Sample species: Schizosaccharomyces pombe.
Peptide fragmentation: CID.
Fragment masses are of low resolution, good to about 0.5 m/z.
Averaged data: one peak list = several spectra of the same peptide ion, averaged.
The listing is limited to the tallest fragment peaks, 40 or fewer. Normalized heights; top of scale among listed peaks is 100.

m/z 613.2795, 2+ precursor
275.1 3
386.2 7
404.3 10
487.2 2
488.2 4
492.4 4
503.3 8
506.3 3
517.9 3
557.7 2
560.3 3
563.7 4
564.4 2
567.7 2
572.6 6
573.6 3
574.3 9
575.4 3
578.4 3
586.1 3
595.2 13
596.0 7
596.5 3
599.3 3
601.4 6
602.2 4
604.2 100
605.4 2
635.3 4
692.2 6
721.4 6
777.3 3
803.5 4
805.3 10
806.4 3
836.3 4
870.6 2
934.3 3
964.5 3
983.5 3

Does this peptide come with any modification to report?
Yes. Mods: oxidation on M5.

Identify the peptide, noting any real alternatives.
QNFDM[+15.9949]GIEQK
Match probability: 0.99

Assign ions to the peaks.
604.2: precursor-H2O²⁺; 404.3: y3; 805.3: b7-NH3; 574.3: y5; 386.2: y3-H2O; 721.4: y6; 692.2: b6-NH3; 635.3: b5-NH3; 492.4: y8²⁺; 488.2: b4-NH3; 934.3: b8-NH3; 983.5: y8; 575.4: y5+i; 275.1: y2; 806.4: b7-NH3+i; 487.2: b4-H2O

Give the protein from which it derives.
FACT complex subunit pob3 (pob3, O94529), residues 90 to 99.

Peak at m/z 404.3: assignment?
m/z 404.3 corresponds to y3, i.e. the last 3 residues (EQK), charge 1+.

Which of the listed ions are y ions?
y2, y3, y5, y6 and y8.